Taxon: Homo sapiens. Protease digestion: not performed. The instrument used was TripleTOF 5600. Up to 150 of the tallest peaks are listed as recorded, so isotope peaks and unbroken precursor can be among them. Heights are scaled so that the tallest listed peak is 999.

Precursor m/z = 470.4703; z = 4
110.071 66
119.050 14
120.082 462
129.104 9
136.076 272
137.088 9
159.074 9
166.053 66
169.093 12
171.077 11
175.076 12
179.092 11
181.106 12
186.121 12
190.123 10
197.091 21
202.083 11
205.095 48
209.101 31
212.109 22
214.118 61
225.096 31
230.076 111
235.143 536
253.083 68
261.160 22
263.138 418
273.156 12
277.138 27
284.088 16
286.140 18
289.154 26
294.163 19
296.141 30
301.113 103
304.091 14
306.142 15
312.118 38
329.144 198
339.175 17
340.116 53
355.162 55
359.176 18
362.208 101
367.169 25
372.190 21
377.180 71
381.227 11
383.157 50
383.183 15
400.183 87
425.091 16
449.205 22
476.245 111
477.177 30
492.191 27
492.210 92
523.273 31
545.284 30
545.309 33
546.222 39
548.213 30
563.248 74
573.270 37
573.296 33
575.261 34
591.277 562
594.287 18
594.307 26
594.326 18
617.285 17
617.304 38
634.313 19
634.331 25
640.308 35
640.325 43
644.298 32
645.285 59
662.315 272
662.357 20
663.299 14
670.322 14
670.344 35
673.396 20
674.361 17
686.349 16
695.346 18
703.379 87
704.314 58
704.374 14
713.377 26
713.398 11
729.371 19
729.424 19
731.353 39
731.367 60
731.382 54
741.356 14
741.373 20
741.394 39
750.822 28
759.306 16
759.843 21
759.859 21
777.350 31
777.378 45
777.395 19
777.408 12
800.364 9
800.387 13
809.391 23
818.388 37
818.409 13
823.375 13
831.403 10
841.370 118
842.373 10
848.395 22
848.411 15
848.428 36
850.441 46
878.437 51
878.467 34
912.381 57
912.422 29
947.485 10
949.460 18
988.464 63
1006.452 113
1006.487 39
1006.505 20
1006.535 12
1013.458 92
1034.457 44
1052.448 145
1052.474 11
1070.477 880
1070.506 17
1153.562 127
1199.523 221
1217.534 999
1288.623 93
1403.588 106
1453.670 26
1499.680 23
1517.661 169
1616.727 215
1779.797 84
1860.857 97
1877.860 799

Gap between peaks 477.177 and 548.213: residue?
The spacing of 71.036 matches alanine (A), whose residue mass is 71.037.

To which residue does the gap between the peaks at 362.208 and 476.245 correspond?
The interval measures 114.037 and matches asparagine (N), residue mass 114.043.

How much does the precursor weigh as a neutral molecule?
First m/z − 1.00728, then × 4: 1877.852 Da.

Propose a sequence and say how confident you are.
VYVNDAFGTAHRAHSSM(ox)
Estimated confidence: 0.99

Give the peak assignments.
| m/z | ion |
|---|---|
| 110.071 | immonium H |
| 120.082 | immonium F |
| 136.076 | immonium Y |
| 166.053 | y1 |
| 202.083 | int(ND-CO) |
| 205.095 | int(FG) |
| 209.101 | int(AH) |
| 214.118 | int(VN) |
| 225.096 | int(HS) |
| 230.076 | int(ND) |
| 235.143 | a2 |
| 253.083 | y2 |
| 263.138 | b2 |
| 301.113 | int(NDA) |
| 306.142 | int(FGT) |
| 329.144 | int(VND) |
| 340.116 | y3 |
| 362.208 | b3 |
| 377.180 | int(YVN) |
| 400.183 | int(VNDA) |
| 476.245 | b4 |
| 477.177 | y4 |
| 492.210 | int(YVND) |
| 548.213 | y5 |
| 573.270 | b5-H2O |
| 591.277 | b5 |
| 644.298 | b6-H2O |
| 645.285 | b6-NH3 |
| 662.315 | b6 |
| 704.314 | y6 |
| 750.822 | y14-NH3^2 |
| 777.378 | y7-CH4SO |
| 800.364 | y15-NH3^2 |
| 809.391 | b7 |
| 823.375 | y7-H2O |
| 841.370 | y7 |
| 842.373 | y7 isotope |
| 848.395 | b8-H2O |
| 848.411 | y8-CH4SO |
| 912.422 | y8 |
| 949.460 | y9-CH4SO |
| 1006.487 | y10-CH4SO |
| 1013.458 | y9 |
| 1052.448 | y10-H2O |
| 1070.477 | y10 |
| 1199.523 | y11-H2O |
| 1217.534 | y11 |
| 1403.588 | y13 |
| 1517.661 | y14 |
| 1616.727 | y15 |
| 1779.797 | y16 |

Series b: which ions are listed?
b2, b3, b4, b5, b6 and b7.

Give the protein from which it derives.
Phosphoglycerate kinase 1 (PGK1, P00558), residues 160 to 176 (shared; other genes: 1).

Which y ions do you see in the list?
y1, y2, y3, y4, y5, y6, y7, y8, y9, y10, y11, y13, y14, y15 and y16.